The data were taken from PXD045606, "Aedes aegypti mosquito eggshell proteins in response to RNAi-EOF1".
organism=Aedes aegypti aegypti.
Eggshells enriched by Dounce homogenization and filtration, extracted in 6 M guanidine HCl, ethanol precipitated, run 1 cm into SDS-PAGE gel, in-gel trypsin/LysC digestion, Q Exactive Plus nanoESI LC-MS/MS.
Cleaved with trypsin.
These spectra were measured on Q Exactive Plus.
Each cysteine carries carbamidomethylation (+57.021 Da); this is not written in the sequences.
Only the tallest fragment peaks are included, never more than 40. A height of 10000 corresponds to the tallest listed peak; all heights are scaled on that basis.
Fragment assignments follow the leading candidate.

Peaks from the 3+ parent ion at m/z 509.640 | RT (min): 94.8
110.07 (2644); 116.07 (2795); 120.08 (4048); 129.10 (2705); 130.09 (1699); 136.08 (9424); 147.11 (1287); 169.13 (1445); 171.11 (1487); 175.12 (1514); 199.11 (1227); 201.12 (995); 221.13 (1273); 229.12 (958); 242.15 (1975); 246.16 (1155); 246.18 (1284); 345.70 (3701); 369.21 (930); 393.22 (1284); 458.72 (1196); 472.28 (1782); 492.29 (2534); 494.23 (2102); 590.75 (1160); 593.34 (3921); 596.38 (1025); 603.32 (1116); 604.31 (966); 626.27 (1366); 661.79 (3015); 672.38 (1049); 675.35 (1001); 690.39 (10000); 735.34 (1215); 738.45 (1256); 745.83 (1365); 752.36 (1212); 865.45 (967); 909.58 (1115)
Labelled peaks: [(175.12, "y_1"), (393.22, "y_3"), (492.29, "y_4"), (593.34, "y_5"), (690.39, "y_6"), (345.70, "y_6^2"), (242.15, "b_2"), (738.45, "b_7"), (672.38, "y_6-H2O"), (369.21, "PLAS internal"), (120.08, "immonium F")]
Proposed sequence: LQKPLASVPTVAFR [firm]
Modifications: none; Monoisotopic mass: 1525.8980 Da; From protein: AAEL004873-PA (AaeL_AAEL004873, Q17BS2); Protein positions: 169-182; Taxon: Aedes aegypti; Observed mass: 1525.898 Da; Residues whose order the peaks leave open: L1-Q2, K3-S7, A12-F13